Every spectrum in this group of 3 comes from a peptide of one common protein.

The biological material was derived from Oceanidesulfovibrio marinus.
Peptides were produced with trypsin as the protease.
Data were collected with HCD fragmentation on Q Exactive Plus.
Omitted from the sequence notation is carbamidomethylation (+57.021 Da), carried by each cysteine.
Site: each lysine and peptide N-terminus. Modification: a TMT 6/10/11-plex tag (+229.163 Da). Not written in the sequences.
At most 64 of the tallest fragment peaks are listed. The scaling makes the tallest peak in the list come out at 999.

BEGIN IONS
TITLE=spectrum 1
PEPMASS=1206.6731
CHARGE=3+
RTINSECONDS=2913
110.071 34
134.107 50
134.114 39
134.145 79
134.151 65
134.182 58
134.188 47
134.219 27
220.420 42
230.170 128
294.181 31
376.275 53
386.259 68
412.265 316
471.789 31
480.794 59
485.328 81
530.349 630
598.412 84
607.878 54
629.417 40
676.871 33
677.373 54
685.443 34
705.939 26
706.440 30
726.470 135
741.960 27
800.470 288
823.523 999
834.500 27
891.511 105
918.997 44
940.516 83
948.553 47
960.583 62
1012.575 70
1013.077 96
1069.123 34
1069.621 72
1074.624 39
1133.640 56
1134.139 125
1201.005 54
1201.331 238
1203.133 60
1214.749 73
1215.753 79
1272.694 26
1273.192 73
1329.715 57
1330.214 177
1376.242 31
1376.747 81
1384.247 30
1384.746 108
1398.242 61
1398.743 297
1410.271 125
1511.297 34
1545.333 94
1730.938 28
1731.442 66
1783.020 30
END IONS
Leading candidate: GVVLSDGKPVANADLEIEFMNHPPVPGK
Estimated confidence: 0.99
Close rivals: none in contention
Fragment assignments: 376.275 (y1) | 530.349 (y3) | 629.417 (y4) | 726.470 (y5) | 823.523 (y6) | 412.265 (y6++) | 960.583 (y7) | 480.794 (y7++) | 1074.624 (y8) | 676.871 (y10++) | 918.997 (y14++) | 386.259 (b2) | 485.328 (b3) | 598.412 (b4) | 685.443 (b5) | 800.470 (b6) | 1214.749 (b8) | 607.878 (b8++) | 705.939 (b10++) | 891.511 (b14++) | 1012.575 (b16++) | 1069.123 (b17++) | 1133.640 (b18++) | 1272.694 (b20++) | 1329.715 (b21++) | 1398.242 (b22++) | 294.181 (int. PPV) | 110.071 (immonium H) | 230.170 (cleaved tag) | 677.373 (y10++ 13C) | 706.440 (b10++ 13C) | 1013.077 (b16++ 13C) | 1069.621 (b17++ 13C) | 1134.139 (b18++ 13C) | 1215.753 (b8 13C) | 1273.192 (b20++ 13C)

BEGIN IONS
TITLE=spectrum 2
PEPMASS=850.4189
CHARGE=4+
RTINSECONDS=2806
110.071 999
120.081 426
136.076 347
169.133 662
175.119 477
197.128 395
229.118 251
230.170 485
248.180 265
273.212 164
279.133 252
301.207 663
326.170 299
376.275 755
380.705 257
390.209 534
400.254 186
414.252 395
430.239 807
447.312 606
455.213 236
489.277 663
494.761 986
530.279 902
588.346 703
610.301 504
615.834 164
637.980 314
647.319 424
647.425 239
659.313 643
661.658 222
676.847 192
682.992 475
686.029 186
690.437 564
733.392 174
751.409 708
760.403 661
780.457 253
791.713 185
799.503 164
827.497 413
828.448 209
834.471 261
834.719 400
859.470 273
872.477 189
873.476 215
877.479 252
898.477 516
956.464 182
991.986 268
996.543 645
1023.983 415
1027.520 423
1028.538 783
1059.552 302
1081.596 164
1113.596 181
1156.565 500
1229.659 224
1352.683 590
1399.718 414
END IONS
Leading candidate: LVFTHPFEAGHTM[Oxidation]DM[Oxidation]APVEEFYVVSQR
Estimated confidence: 0.99
Close rivals: none in contention
Fragment assignments: 175.119 (y1) | 390.209 (y3) | 489.277 (y4) | 588.346 (y5) | 751.409 (y6) | 898.477 (y7) | 1027.520 (y8) | 1156.565 (y9) | 1352.683 (y11) | 676.847 (y11++) | 690.437 (b4) | 827.497 (b5) | 414.252 (b5++) | 733.392 (b11++) | 610.301 (b14+++) | 659.313 (b15+++) | 1023.983 (b16++) | 682.992 (b16+++) | 799.503 (a5) | 169.133 (int. PV-CO) | 197.128 (int. PV) | 229.118 (int. VE) | 326.170 (int. PVE) | 455.213 (int. PVEE) | 110.071 (immonium H) | 120.081 (immonium F) | 136.076 (immonium Y) | 230.170 (cleaved tag)

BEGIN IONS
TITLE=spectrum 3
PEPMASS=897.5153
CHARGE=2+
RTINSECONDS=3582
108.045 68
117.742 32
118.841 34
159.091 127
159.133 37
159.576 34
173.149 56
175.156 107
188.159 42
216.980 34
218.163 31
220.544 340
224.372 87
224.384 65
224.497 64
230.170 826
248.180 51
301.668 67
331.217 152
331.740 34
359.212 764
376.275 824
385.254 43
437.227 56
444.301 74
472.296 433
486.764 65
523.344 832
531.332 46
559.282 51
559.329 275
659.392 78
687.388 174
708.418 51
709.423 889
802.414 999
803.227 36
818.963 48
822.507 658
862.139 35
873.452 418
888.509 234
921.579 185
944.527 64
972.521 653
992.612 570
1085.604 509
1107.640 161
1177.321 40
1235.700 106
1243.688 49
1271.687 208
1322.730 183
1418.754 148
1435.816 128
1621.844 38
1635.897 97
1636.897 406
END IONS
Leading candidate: ELSQDAVLWFK
Estimated confidence: 0.99
Close rivals: none in contention
Fragment assignments: 376.275 (y1) | 523.344 (y2) | 709.423 (y3) | 822.507 (y4) | 921.579 (y5) | 992.612 (y6) | 1107.640 (y7) | 1235.700 (y8) | 1322.730 (y9) | 1435.816 (y10) | 359.212 (b1) | 472.296 (b2) | 559.329 (b3) | 687.388 (b4) | 802.414 (b5) | 873.452 (b6) | 972.521 (b7) | 1085.604 (b8) | 1271.687 (b9) | 1418.754 (b10) | 331.217 (a1) | 444.301 (a2) | 531.332 (a3) | 659.392 (a4) | 944.527 (a7) | 1243.688 (a9) | 888.509 (prec-H2O++) | 159.091 (immonium W) | 230.170 (cleaved tag)

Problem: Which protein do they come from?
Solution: DUF4198 domain-containing protein (DQK91_18590, A0A6P1ZCS2).

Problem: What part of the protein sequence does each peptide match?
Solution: LVFTHPFEAGHTMDMAPVEEFYVVSQR (42-68), GVVLSDGKPVANADLEIEFMNHPPVPGK (175-202), ELSQDAVLWFK (258-268).

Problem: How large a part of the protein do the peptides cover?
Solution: 24% coverage, from 66 of 273 residues.